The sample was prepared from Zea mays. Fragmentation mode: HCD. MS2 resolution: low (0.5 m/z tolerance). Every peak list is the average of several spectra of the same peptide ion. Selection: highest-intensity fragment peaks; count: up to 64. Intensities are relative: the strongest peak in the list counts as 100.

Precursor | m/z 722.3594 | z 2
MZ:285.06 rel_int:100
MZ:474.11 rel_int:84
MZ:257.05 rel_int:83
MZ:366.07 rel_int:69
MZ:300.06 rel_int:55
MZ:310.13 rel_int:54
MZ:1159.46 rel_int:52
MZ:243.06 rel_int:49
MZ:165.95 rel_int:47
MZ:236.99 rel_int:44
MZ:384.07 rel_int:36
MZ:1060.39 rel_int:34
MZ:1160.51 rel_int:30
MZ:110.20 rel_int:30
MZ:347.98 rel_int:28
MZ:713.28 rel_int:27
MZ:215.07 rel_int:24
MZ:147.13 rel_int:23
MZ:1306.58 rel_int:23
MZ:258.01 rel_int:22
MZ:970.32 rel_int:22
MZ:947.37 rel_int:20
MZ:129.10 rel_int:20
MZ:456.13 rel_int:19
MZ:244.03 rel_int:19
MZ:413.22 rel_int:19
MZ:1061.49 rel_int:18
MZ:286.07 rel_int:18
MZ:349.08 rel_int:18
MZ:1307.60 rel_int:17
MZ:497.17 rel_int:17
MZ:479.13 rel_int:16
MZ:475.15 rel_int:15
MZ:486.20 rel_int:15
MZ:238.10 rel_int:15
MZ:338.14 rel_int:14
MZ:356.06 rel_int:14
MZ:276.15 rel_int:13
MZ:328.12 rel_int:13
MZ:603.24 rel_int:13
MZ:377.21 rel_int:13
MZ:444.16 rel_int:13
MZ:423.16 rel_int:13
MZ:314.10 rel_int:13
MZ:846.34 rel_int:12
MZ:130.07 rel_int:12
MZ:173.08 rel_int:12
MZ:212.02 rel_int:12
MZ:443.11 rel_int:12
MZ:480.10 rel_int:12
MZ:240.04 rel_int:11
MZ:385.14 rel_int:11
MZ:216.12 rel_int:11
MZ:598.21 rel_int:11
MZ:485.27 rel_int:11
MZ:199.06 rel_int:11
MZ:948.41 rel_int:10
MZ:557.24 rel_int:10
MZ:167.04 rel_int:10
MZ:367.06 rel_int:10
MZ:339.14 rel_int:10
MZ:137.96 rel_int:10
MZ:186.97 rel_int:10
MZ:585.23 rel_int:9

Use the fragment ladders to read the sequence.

The precursor sits at m/z 722.3594 with charge 2+, so the neutral mass is 1442.704 Da.

Series: y; read from: C-terminus; start: water plus a proton (19.018):
y1 147.13: +128.11 = K/Q
y2 276.15: +129.02 = E
y3 377.21: +101.06 = T
y4 474.11: +96.90 = P
y5 603.24: +129.13 = E
y7 846.34: +243.10 = possibly D + K/Q, or E + N, or G + W, or R + S
y8 947.37: +101.03 = T
y9 1060.39: +113.02 = L/I
y10 1159.46: +99.07 = V
y11 1306.58: +147.12 = F
From the final y ion to the whole peptide (MH+): 137.13 = H

b ions: N-terminus first, starting mass one proton (1.007):
b2 285.06: +284.05 = possibly F + H, or H + M(+15.99), or K/Q + R
b3 384.07: +99.01 = V
b4 497.17: +113.10 = L/I
b5 598.21: +101.04 = T
b ion 970.32: +372.11 = perhaps W + W

Together the steps give HFVLT[243.10 Da]EPTE(K/Q), with each open stretch written as its mass. L = Leu or Ile.

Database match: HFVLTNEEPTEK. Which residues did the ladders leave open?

Gap 243.10 -> NE (243.086)
Calculated mass 1442.704 Da; observed 1442.704 Da.

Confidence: firm, 99%
Peaks accounted for:
y1: 147.13
a2: 257.05
y2: 276.15
b2: 285.06
a3: 356.06
b3-18: 366.07
b3-18 M+1: 367.06
y3: 377.21
b3: 384.07
b3 M+1: 385.14
y4-18: 456.13
y4: 474.11
y4 M+1: 475.15
b4-18: 479.13
b4: 497.17
b5: 598.21
y5: 603.24
prec-18(2+): 713.28
y7: 846.34
y8: 947.37
y8 M+1: 948.41
b8: 970.32
y9: 1060.39
y9 M+1: 1061.49
y10: 1159.46
y10 M+1: 1160.51
y11: 1306.58
y11 M+1: 1307.60